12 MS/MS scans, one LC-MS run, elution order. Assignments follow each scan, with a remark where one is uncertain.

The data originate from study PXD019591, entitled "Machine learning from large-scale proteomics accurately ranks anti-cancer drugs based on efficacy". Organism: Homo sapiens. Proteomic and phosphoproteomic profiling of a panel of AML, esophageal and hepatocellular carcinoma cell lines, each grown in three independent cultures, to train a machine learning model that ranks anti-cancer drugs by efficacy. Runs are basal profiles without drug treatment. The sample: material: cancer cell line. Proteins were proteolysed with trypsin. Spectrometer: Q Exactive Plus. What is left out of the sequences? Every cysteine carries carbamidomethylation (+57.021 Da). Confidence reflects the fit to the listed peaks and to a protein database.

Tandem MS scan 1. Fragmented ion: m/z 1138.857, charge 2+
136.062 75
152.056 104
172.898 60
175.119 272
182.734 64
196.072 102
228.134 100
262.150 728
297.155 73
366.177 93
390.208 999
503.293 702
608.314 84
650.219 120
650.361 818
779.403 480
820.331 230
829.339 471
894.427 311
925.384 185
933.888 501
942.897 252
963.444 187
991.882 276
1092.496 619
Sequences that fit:
1. INS[Phospho]S[Phospho]GES[Phospho]GDES[Phospho]DEFLQSR (0.95)
Ions assigned: y1 175.119, y2 262.150, y3 390.208, y4 503.293, y5 650.361, y6 779.403, y7 894.427, b2 228.134, y8-H3PO4 963.444, y9-H3PO4 1092.496, b3-H3PO4 297.155, b6-H3PO4 650.219

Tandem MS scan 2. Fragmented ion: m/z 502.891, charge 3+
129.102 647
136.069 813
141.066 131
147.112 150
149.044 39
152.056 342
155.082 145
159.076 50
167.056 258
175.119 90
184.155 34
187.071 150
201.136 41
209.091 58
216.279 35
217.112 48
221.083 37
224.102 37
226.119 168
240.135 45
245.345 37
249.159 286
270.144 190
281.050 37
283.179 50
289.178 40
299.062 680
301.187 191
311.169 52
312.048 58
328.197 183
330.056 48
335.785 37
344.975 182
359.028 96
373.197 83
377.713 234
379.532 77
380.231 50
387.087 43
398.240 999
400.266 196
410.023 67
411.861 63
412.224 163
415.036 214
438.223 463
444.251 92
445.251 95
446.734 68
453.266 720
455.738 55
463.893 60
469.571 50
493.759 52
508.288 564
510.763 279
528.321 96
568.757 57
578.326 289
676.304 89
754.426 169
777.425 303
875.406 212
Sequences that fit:
1. ADSPGASS[Phospho]PEQPKR (0.80)
Ions assigned: y1 175.119, y3 400.266, y4 528.321, y6 754.426, y6++ 377.713, y10++ 568.757, y11+++ 411.861, b2 187.071, y7-H3PO4++ 412.224, y8-H3PO4++ 455.738, a2 159.076

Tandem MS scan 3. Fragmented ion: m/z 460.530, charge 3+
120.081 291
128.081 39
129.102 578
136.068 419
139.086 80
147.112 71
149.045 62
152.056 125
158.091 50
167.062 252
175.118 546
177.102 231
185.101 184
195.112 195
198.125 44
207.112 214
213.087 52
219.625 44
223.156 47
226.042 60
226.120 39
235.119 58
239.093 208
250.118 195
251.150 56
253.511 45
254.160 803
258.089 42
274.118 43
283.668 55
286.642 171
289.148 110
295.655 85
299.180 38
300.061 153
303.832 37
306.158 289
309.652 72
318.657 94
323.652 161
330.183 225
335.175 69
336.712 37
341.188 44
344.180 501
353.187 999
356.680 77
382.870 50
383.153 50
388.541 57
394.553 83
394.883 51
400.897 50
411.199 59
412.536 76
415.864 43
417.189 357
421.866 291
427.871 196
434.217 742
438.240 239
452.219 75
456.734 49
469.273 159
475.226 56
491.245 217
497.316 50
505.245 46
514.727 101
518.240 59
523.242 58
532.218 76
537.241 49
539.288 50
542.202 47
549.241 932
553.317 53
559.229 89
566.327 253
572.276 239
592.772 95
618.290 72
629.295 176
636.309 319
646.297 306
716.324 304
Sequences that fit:
1. PRPSES[Phospho]PDQMR (0.85)
2. PRPS[Phospho]ESPDQMR (0.15)
Too few site-determining ions to place the modification firmly.
Ions assigned under the best match: y1 175.118, y2 306.158, y3 434.217, y4 549.241, y5 646.297, y5++ 323.652, b2 254.160, b4 438.240, b4++ 219.625, y1-NH3 158.091, y3-NH3 417.189, y4-NH3 532.218, y9-H3PO4++ 514.727, y10-H3PO4++ 592.772, b6-H3PO4 636.309, b6-H3PO4++ 318.657, parent-H3PO4+++ 427.871

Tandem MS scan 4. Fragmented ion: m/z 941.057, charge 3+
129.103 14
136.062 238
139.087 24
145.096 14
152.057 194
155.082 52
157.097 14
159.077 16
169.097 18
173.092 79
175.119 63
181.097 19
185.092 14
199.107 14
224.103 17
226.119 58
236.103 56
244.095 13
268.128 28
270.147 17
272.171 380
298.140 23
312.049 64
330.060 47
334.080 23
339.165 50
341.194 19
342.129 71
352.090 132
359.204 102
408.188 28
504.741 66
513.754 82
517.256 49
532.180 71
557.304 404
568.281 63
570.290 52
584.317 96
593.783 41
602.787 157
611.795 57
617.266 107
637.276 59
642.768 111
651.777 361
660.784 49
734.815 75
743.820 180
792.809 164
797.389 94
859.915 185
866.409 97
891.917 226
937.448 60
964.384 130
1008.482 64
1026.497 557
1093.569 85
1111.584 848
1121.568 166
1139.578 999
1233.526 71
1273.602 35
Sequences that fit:
1. ATASPRPSSGNIPSS[Phospho]PT[Phospho]ASGGGS[Phospho]PTSPR (0.45)
2. ATASPRPSSGNIPS[Phospho]SPT[Phospho]ASGGGS[Phospho]PTSPR (0.30)
3. ATASPRPSSGNIPS[Phospho]S[Phospho]PTASGGGS[Phospho]PTSPR (0.05)
Too few site-determining ions to place the modification firmly.
Ions assigned under the best match: y1 175.119, y2 272.171, y3 359.204, y5 557.304, b2 173.092, b6 584.317, b11 1026.497, b11++ 513.754, b12 1139.578, b12++ 570.290, y3-H2O 341.194, y9-H3PO4 797.389, y10-H2O 964.384, y13-H3PO4 1233.526, y13-H3PO4++ 617.266, y16-H3PO4++ 792.809, b2-H2O 155.082, b3-H2O 226.119, b11-H2O 1008.482, b12-H2O 1121.568, a2 145.096, a12 1111.584, internal SP-CO 157.097, internal AS 159.077, internal PT-H2O 181.097, internal SP 185.092, internal PT 199.107, internal PSS[Phospho]-H2O 334.080, internal PSS[Phospho] 352.090

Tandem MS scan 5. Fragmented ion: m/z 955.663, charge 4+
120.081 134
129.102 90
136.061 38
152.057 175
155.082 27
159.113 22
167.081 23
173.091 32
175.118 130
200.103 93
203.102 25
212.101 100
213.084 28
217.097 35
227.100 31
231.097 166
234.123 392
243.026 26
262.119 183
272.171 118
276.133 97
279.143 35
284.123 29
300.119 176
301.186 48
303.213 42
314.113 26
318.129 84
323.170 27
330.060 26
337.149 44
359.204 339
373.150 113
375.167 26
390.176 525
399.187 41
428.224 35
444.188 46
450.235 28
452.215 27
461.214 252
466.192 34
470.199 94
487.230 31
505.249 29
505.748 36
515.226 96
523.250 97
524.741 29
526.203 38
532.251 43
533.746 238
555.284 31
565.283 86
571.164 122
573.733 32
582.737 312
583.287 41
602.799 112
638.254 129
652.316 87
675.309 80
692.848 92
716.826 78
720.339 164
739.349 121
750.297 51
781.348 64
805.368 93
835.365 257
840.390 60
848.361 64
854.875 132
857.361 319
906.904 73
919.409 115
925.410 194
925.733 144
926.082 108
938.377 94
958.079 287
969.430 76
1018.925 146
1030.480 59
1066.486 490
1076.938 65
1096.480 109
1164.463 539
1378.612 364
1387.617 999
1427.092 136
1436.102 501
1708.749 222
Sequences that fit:
1. NFQAATESVPNSGNIHN[Deamidated]GSLEQTEEPETSS[Phospho]HSPSR (0.85)
Ions assigned: y1 175.118, y3 359.204, y5 583.287, y6 750.297, y8 938.377, y10 1164.463, y10++ 582.737, y19++ 1076.938, y25+++ 925.733, y26+++ 958.079, b2 262.119, b3 390.176, b4 461.214, b5 532.251, y4-H2O 428.224, y5-H2O 565.283, y6-H3PO4 652.316, y7-H3PO4 739.349, y8-H3PO4 840.390, y9-H3PO4 969.430, y10-H3PO4 1066.486, y10-H3PO4++ 533.746, y10-H2O++ 573.733, y11-H2O++ 638.254, y20-H3PO4++ 1096.480, y26-H3PO4++ 1387.617, b3-NH3 373.150, b4-NH3 444.188, b5-NH3 515.226, a2 234.123, internal AT-H2O 155.082, internal AT 173.091, internal QA 200.103, internal TE-CO 203.102, internal PN 212.101, internal EP 227.100, internal TE 231.097, internal FQ 276.133, internal TES-H2O 300.119, internal TES 318.129, internal PNSGN 470.199, immonium F 120.081

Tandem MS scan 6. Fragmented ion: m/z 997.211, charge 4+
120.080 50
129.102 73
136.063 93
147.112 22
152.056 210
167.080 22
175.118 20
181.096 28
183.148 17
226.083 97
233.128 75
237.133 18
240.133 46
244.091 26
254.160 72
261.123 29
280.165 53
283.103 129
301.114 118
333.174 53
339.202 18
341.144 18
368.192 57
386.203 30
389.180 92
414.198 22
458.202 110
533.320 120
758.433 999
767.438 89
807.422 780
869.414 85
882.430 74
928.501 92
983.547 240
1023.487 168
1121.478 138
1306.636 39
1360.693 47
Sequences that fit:
1. ENGLPYQS[Phospho]PSVPGSMKLS[Phospho]PQDPRPLS[Phospho]PGALQLAGEK (0.40)
2. ENGLPYQSPS[Phospho]VPGSMKLS[Phospho]PQDPRPLS[Phospho]PGALQLAGEK (0.10)
3. ENGLPYQS[Phospho]PS[Phospho]VPGSMKLSPQDPRPLS[Phospho]PGALQLAGEK (0.10)
4. ENGLPYQS[Phospho]PSVPGS[Phospho]MKLSPQDPRPLS[Phospho]PGALQLAGEK (0.10)
Too few site-determining ions to place the modification firmly.
Ions assigned under the best match: y1 147.112, y3 333.174, y7 758.433, y10 983.547, y13 1360.693, y15++ 807.422, b2 244.091, b3 301.114, b4 414.198, y1-H2O 129.102, y4-H2O 386.203, y18-H3PO4++ 928.501, b2-H2O 226.083, b3-H2O 283.103, internal PY-CO 233.128, internal PR 254.160, internal PY 261.123, internal PGAL 339.202, internal PQD 341.144, internal PYQ 389.180

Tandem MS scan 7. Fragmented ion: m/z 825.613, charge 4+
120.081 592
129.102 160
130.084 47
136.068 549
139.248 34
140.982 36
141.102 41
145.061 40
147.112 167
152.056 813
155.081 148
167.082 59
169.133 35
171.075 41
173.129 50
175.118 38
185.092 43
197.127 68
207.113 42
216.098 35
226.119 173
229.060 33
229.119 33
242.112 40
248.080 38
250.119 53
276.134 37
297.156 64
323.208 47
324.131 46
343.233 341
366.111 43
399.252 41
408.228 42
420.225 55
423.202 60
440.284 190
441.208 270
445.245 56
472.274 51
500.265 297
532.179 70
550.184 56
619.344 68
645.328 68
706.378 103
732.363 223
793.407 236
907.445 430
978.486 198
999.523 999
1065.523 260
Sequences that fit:
1. GSVS[Phospho]QPST[Phospho]PS[Phospho]PPKPTGIFQTSANSSFEPVK (0.20)
2. GSVS[Phospho]QPS[Phospho]TPS[Phospho]PPKPTGIFQTSANSSFEPVK (0.10)
3. GSVSQPS[Phospho]T[Phospho]PS[Phospho]PPKPTGIFQTSANSSFEPVK (0.10)
4. GSVSQPST[Phospho]PS[Phospho]PPKPT[Phospho]GIFQTSANSSFEPVK (0.05)
Too few site-determining ions to place the modification firmly.
Ions assigned under the best match: y1 147.112, y3 343.233, y4 472.274, y5 619.344, y6 706.378, y7 793.407, y8 907.445, y9 978.486, y10 1065.523, b2 145.061, y1-H2O 129.102, y1-NH3 130.084, b3-H2O 226.119, b5-H3PO4 441.208, internal PPK 323.208, immonium F 120.081

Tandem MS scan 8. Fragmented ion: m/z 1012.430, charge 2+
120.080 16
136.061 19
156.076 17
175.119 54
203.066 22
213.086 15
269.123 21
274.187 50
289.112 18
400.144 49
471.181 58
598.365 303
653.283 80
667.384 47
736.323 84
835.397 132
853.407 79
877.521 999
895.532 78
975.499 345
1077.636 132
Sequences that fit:
1. SDS[Phospho]QAS[Phospho]LTVPLS[Phospho]PQVVR (0.90)
2. S[Phospho]DSQAS[Phospho]LTVPLS[Phospho]PQVVR (0.05)
Too few site-determining ions to place the modification firmly.
Ions assigned under the best match: y1 175.119, y2 274.187, y5 598.365, y8 975.499, b2 203.066, y6-H3PO4 667.384, y8-H3PO4 877.521, y10-H3PO4 1077.636, b4-H3PO4 400.144, b5-H3PO4 471.181

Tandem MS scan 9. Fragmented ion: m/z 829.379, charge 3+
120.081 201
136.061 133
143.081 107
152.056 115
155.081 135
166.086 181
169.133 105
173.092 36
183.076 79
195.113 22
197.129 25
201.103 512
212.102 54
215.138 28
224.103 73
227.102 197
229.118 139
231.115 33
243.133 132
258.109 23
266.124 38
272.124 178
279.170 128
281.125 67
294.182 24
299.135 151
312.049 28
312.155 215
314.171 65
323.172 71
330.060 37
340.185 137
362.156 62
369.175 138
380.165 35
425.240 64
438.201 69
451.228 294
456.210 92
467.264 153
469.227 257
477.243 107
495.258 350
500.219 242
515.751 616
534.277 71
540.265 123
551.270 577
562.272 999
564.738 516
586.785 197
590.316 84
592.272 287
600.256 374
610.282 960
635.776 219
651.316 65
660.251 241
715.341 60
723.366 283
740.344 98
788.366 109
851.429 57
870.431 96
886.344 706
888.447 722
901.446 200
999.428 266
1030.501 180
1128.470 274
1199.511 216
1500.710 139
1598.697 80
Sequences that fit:
1. HQNS[Phospho]LPELEAAEAGAPGSGPVDLF (0.99)
Ions assigned: y1 166.086, y2 279.170, y5 590.316, y9 888.447, b2 266.124, b3 380.165, b5 660.251, b7 886.344, b8 999.428, b8++ 500.219, b9 1128.470, b9++ 564.738, b10 1199.511, b10++ 600.256, b11++ 635.776, b15 1598.697, y9-H2O 870.431, b3-H2O 362.156, b5-H3PO4 562.272, b7-H3PO4 788.366, b8-H3PO4 901.446, b8-H3PO4++ 451.228, b9-H3PO4 1030.501, b9-H3PO4++ 515.751, b10-H3PO4++ 551.270, b11-H3PO4++ 586.785, b12-H3PO4++ 651.316, b14-H3PO4++ 715.341, b15-H3PO4 1500.710, internal AA 143.081, internal PG 155.081, internal PV-CO 169.133, internal PV 197.129, internal EL-CO 215.138, internal PE 227.102, internal DL 229.118, internal EL 243.133, internal EAG 258.109, internal EAA 272.124, internal PGSG 299.135, internal PVD 312.155, internal LEA 314.171, internal LPE 340.185, internal GPVD 369.175, internal PVDL 425.240, internal PELE 469.227, internal PGSGPV 495.258, internal PELEA 540.265, immonium F 120.081

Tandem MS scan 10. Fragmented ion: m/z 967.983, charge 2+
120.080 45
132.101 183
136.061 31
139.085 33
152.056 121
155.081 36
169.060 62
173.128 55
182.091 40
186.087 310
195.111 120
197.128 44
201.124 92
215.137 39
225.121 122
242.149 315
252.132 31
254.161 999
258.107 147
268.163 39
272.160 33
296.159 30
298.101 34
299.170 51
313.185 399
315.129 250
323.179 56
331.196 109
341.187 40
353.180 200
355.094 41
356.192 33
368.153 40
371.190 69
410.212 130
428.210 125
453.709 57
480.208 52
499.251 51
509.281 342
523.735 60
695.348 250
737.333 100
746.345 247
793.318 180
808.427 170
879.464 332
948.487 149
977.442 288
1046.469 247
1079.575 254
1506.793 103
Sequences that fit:
1. RPSS[Phospho]VGELASLGQELQAI (0.55)
2. RPS[Phospho]SVGELASLGQELQAI (0.45)
Too few site-determining ions to place the modification firmly.
Ions assigned under the best match: y1 132.101, y3 331.196, b2 254.161, b3 341.187, b7 793.318, b9 977.442, b14++ 746.345, y3-H2O 313.185, b3-H2O 323.179, b4-H3PO4 410.212, b5-H3PO4 509.281, b7-H3PO4 695.348, b8-H3PO4 808.427, b9-H3PO4 879.464, b10-H2O 1046.469, b10-H2O++ 523.735, b11-H3PO4 1079.575, b14-H2O++ 737.333, b15-H3PO4 1506.793, internal SL-CO 173.128, internal GQ 186.087, internal SL 201.124, internal LQ 242.149, internal QE 258.107, internal LAS 272.160, internal LGQ 299.170, internal GQE 315.129, internal QEL-H2O 353.180, internal QEL 371.190, internal LGQE 428.210, internal QELQ 499.251

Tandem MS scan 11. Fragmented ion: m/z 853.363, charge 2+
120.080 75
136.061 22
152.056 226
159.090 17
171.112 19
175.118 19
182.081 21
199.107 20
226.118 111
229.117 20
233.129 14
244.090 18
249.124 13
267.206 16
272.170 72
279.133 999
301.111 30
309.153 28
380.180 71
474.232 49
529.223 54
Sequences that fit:
1. IDQGDLMT[Phospho]PQFTPY (0.75)
Ions assigned: y1 182.081, y2 279.133, y3 380.180, b2 229.117, b5 529.223, internal TP-CO 171.112, internal TP 199.107, internal PQ 226.118, internal DQ 244.090, internal FT 249.124, internal DQG 301.111, internal PQFT 474.232, immonium F 120.080

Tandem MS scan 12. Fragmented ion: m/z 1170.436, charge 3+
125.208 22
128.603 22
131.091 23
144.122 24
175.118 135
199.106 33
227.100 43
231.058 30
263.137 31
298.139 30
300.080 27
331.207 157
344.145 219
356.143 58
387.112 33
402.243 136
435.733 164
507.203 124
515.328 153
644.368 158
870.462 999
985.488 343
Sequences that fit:
1. DDIYVS[Phospho]DVEDDGDDTS[Phospho]LDS[Phospho]DLDPEELAGVR (0.40)
2. DDIYVS[Phospho]DVEDDGDDT[Phospho]SLDS[Phospho]DLDPEELAGVR (0.15)
3. DDIYVSDVEDDGDDT[Phospho]S[Phospho]LDS[Phospho]DLDPEELAGVR (0.15)
4. DDIYVS[Phospho]DVEDDGDDT[Phospho]S[Phospho]LDSDLDPEELAGVR (0.10)
Too few site-determining ions to place the modification firmly.
Ions assigned under the best match: y1 175.118, y3 331.207, y4 402.243, y5 515.328, y6 644.368, y8 870.462, y8++ 435.733, y9 985.488, b2 231.058, b3 344.145, b4 507.203, internal PE-CO 199.106, internal PE 227.100, internal YV 263.137, internal PEE 356.143